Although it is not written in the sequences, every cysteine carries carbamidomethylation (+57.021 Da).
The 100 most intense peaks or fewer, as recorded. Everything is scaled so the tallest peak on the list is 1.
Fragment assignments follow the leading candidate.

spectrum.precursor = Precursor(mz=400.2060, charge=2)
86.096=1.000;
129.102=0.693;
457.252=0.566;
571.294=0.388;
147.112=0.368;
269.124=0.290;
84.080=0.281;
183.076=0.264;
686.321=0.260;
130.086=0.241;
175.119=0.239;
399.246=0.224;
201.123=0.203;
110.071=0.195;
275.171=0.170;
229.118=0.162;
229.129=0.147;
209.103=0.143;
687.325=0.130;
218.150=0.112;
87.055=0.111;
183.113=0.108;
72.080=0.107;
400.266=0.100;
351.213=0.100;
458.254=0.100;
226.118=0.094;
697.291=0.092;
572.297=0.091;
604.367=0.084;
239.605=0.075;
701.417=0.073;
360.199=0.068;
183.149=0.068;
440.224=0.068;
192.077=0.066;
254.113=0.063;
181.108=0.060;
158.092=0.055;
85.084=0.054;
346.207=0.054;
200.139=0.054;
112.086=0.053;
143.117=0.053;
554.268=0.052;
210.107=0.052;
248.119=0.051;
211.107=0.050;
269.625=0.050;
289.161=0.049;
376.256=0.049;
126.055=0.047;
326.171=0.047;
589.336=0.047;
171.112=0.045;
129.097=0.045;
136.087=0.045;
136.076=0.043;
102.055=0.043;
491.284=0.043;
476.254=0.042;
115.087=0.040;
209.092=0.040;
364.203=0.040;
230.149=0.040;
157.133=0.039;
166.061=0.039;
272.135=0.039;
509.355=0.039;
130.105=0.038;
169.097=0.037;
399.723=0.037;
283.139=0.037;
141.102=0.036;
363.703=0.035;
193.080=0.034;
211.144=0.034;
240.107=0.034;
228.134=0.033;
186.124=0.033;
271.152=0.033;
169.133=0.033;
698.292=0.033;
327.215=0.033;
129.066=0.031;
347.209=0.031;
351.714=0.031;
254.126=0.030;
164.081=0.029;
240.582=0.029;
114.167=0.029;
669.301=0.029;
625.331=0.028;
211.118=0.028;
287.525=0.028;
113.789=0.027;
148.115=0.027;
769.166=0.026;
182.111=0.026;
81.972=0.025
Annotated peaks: 175.12 -> y1 +R, 289.16 -> y2 +N, 360.20 -> y3 +A, 457.25 -> y4 +P, 229.13 -> y4^2+, 571.29 -> y5 +N, 686.32 -> y6 +D, 229.12 -> b2 +LD, 158.09 -> y1-NH3, 271.15 -> y2-H2O, 272.14 -> y2-NH3, 440.22 -> y4-NH3, 554.27 -> y5-NH3, 669.30 -> y6-NH3, 201.12 -> a2, 283.14 -> int(NPA), 86.10 -> immonium L/I, 87.06 -> immonium N, 112.09 -> immonium R-NH3, 458.25 -> y4 iso1, 572.30 -> y5 iso1, 687.33 -> y6 iso1
Proposed peptides:
#1 LDNPANR (near certain)
Mods: none
Chemical formula: C32H54N12O12
Calculated monoisotopic mass: 798.3984 Da
Bond coverage: 6 of 6
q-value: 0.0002
Neutral mass: 798.397 Da
Likely also present: VPIDTKK [z=2] - 147.11 -> y1, 376.26 -> y3, 491.28 -> y4, 604.37 -> y5, 701.42 -> y6

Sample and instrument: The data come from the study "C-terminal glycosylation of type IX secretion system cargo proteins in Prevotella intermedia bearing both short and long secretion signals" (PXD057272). The sample was obtained from Prevotella intermedia ATCC 25611 = DSM 20706. Sample conditions: strain: ATCC 25611; medium: brain-heart infusion and tryptic soy broth with hemin, vitamin K and cysteine; time: 24 h growth. The protease used was trypsin. Note that the instrument was Orbitrap Fusion Lumos.